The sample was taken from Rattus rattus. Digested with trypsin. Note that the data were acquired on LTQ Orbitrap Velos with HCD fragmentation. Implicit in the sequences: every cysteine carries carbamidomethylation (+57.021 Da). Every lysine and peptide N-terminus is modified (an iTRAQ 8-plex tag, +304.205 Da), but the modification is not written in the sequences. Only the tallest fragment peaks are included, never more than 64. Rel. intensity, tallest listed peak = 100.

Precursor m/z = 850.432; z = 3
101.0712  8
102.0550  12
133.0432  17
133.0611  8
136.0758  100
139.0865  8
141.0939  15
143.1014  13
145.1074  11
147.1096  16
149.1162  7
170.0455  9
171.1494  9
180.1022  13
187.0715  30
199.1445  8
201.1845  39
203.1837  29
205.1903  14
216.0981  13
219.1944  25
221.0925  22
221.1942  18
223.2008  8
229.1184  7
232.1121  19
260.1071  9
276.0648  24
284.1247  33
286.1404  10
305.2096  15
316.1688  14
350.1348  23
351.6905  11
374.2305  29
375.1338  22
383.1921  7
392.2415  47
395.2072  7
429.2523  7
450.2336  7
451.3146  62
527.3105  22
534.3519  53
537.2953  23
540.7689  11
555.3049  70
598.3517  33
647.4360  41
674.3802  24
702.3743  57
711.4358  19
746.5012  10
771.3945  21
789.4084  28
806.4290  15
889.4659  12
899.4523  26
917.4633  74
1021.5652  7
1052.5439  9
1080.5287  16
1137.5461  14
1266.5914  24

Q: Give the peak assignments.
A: Imm-Q 101.0712 | Imm-E 102.0550 | Imm-C(cam) 133.0432 | Imm-Y 136.0758 | internal VV-CO 171.1494 | internal GE 187.0715 | internal VV 199.1445 | internal SQ 216.0981 | internal YG 221.0925 | internal EV 229.1184 | internal CV-CO 232.1121 | internal CV 260.1071 | internal DC 276.0648 | internal GEV 286.1404 | whole tag 305.2096 | internal YGE 350.1348 | internal VDC 375.1338 | b1 392.2415 | y1 451.3146 | a2 527.3105 | y2-CH4SO 534.3519 | b2-H2O 537.2953 | b2 555.3049 | y2 598.3517 | y3-CH4SO 647.4360 | a3 674.3802 | b3 702.3743 | y3 711.4358 | y4-CH4SO 746.5012 | b4-H2O 771.3945 | b4 789.4084 | a5 889.4659 | b5-H2O 899.4523 | b5 917.4633 | y6-CH4SO 1021.5652 | a6 1052.5439 | b6 1080.5287 | b7 1137.5461 | b8 1266.5914

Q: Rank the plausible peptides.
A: SYFSQYGEVVDCVIM[Oxidation]K
Assignment confidence: 99%

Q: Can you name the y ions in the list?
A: y1, y2 and y3.

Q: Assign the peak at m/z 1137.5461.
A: Ion: b7. m/z: 1137.5461. Corresponds to the first 7 residues (SYFSQYG), charge 1+.

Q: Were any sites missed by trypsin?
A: The peptide contains none.

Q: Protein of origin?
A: DAZ associated protein 1 (Dazap1, A0A8I6ANV1, Rattus norvegicus), residues 59 to 74.